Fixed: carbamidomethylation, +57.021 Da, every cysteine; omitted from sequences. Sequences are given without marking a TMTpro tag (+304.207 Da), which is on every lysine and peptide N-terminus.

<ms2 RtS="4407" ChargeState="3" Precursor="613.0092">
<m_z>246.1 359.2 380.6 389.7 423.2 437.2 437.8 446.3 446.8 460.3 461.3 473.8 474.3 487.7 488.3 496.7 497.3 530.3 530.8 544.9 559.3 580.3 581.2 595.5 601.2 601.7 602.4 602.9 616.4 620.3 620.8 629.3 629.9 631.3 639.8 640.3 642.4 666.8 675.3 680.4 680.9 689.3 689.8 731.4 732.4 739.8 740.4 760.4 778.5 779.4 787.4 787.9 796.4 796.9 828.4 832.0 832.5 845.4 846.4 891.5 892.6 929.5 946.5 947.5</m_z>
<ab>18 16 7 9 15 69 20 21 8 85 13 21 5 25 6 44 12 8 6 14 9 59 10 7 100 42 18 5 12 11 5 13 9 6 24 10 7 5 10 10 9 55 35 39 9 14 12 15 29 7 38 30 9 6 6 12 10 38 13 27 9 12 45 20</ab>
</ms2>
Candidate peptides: {"FGAPTITNDGVTIAR": "99%"}
Formula: C75[13C]7H134N20[15N]2O25 | Theoretical neutral mass: 1836.0066 Da | Error: -0.5 ppm | Observed mass: 1836.006 Da
Marked peaks: 246.1 y2; 359.2 y3; 460.3 y4; 559.3 y5; 616.4 y6; 731.4 y7; 845.4 y8; 423.2 y8(2+); 946.5 y9; 473.8 y9(2+); 530.3 y10(2+); 629.3 y12(2+); 580.3 b3; 778.5 b5; 891.5 b6; 496.7 b7(2+); 639.8 b10(2+); 689.3 b11(2+); 739.8 b12(2+); 796.4 b13(2+); 832.0 b14(2+); 828.4 y8-NH3; 929.5 y9-NH3; 760.4 b5-H2O; 544.9 b8-H2O(2+); 680.4 b11-H2O(2+); 787.4 b13-H2O(2+); 461.3 y4 isotope; 581.2 b3 isotope; 732.4 y7 isotope; 779.4 b5 isotope; 846.4 y8 isotope; 892.6 b6 isotope; 947.5 y9 isotope

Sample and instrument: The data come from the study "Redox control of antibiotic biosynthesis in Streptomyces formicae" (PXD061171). The sample originates from Streptomyces formicae. Sample details: material: whole-cell biomass; medium: SFM agar; time: 5 days growth. Digestion: trypsin. MS/MS on Orbitrap Eclipse, fragmentation by CID. Expect fragment mass errors of up to 0.5 m/z.